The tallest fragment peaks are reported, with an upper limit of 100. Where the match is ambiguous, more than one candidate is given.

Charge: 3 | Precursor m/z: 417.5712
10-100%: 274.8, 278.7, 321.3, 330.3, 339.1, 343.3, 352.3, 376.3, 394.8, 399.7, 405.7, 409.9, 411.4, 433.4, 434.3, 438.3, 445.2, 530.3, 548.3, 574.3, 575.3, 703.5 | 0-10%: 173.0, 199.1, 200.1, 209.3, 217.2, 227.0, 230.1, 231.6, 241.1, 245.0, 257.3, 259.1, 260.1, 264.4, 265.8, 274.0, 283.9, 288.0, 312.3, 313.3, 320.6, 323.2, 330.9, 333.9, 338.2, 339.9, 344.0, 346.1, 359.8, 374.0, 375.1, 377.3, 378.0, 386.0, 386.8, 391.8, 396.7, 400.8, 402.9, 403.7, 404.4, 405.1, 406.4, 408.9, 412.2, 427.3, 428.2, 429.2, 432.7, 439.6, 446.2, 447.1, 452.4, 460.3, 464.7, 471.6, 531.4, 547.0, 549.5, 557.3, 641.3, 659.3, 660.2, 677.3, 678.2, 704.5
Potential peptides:
#1 K[TMT6plex]SEEDGK[TMT6plex] [0.65]
#2 [TMT6plex]-KSEEDGK[TMT6plex] [0.25]
Peaks accounted for for the leading candidate: y1 (376.3) | y2 (433.4) | y3 (548.3) | y3++ (274.8) | y4 (677.3) | y4++ (339.1) | y5++ (403.7) | b2 (445.2) | b3 (574.3) | b4 (703.5) | b4++ (352.3) | b5++ (409.9) | y3-H2O (530.3) | y5-H2O++ (394.8) | b2-H2O (427.3) | b4-H2O++ (343.3) | a1 (330.3) | b6++ or y6-H2O++ (438.3) | y1 iso1 (377.3) | y2 iso1 (434.3) | b2 iso1 (446.2) | y3 iso1 (549.5) | b3 iso1 (575.3) | y4 iso1 (678.2) | b4 iso1 (704.5)

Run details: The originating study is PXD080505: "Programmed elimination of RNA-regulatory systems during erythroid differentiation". Species in the dataset: Homo sapiens and Mus musculus. Recorded for this sample: material: sorted blood reticulocytes; method: TMT multiplexed, SPS-MS3 with FAIMS; fraction: BPRP fraction 05. Peptides were produced with trypsin as the protease. Which fragmentation method? CID. Low-resolution MS/MS; allow 0.5 m/z on fragment masses.